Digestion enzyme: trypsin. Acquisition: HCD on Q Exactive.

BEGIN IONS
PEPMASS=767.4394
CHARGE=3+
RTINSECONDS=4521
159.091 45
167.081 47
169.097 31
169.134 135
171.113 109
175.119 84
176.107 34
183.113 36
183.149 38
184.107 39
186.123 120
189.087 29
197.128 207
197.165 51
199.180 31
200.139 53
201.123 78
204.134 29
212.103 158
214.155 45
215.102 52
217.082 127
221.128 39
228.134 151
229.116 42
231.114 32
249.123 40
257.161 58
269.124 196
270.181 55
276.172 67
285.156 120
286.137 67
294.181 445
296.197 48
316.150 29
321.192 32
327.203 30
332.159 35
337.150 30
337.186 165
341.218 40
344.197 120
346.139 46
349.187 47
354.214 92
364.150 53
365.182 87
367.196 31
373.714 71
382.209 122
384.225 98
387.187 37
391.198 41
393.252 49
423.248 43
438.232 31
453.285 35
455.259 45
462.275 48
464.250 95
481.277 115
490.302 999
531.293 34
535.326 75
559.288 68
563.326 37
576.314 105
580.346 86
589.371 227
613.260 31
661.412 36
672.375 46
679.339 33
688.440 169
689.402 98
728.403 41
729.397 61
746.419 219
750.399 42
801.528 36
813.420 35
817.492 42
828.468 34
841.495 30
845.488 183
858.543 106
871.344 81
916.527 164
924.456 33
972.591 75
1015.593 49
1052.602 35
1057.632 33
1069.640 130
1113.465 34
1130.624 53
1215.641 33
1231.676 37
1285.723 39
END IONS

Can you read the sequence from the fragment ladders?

From precursor m/z 767.4394 and charge 3+, the neutral mass comes to 2299.296 Da.

y ladder as read from the C-terminus, with water plus a proton (19.018) as the base:
y2 294.181: +275.163 = a gap (could be F + K, in either order)
y3 393.252: +99.071 = V
y4 490.302: +97.050 = P
y5 589.371: +99.069 = V
y6 688.440: +99.069 = V
y7 801.528: +113.088 = L/I
y8 858.543: +57.015 = G
y9 972.591: +114.048 = N
y10 1069.640: +97.049 = P
y12 1285.723: +216.083 = a gap (could be D + T, or E + S, in either order)
From the last y ion up to MH+: 1014.58 = unidentified residues

b ladder, starting at 1.007 for a proton, read from the N-terminus:
b1 186.123: +185.116 = K with the terminal +57.02
b2 349.187: +163.064 = Y
b3 462.275: +113.088 = L/I
b4 576.314: +114.039 = N
b5 689.402: +113.088 = L/I
b6 746.419: +57.017 = G
b7 845.488: +99.069 = V
b8 916.527: +71.039 = A
b9 1015.593: +99.066 = V
b10 1130.624: +115.031 = D
b11 1231.676: +101.052 = T

From these steps alone: (cam)-KYLNLGVAVDTPNGLVVPV(275.163 Da). Mass does not tell L from I, so L stands for either.

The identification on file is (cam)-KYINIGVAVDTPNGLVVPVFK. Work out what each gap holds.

FK accounts for the 275.163 gap (calc. 275.163).
Its calculated mass is 2299.294 Da, and the precursor gives 2299.296.

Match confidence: 85%
Fragment assignments: 490.302 [y4] | 294.181 [y2] | 589.371 [y5] | 746.419 [b6] | 197.128 [y3++] | 269.124 [PNG internal] | 845.488 [b7] | 688.440 [y6] | 916.527 [b8] | 212.103 [PN internal] | 228.134 [IN internal] | 1069.640 [y10] | 217.082 [DT internal] | 382.209 [PNGL internal] | 186.123 [b1] | 285.156 [NIG internal] | 344.197 [PVF internal] | 481.277 [PNGLV internal] | 171.113 [IG internal] | 858.543 [y8] | 576.314 [b4] | 689.402 [b5] | 384.225 [NIGV internal] | 580.346 [PNGLVV internal] | 535.326 [y10++] | 972.591 [y9] | 373.714 [b6++] | 559.288 [b4-NH3] | 276.172 [y2-H2O] | 729.397 [b6-NH3] | 270.181 [IGV internal] | 1130.624 [b10] | 200.139 [IN-CO internal] | 215.102 [VD internal] | 393.252 [y3] | 1015.593 [b9] | 296.197 [VVP internal] | 462.275 [b3] | 349.187 [b2] | 672.375 [b5-NH3] | 423.248 [b7++] | 750.399 [b14++] | 817.492 [a7] | 391.198 [YIN internal] | 341.218 [INI internal] | 184.107 [PN-CO internal] | 1285.723 [y12] | 1231.676 [b11] | 387.187 [AVDT internal] | 801.528 [y7] | 332.159 [b2-NH3] | 828.468 [b7-NH3] | 321.192 [a2] | 327.203 [GVAV internal] | 189.087 [DT-CO internal] | 316.150 [VDT internal]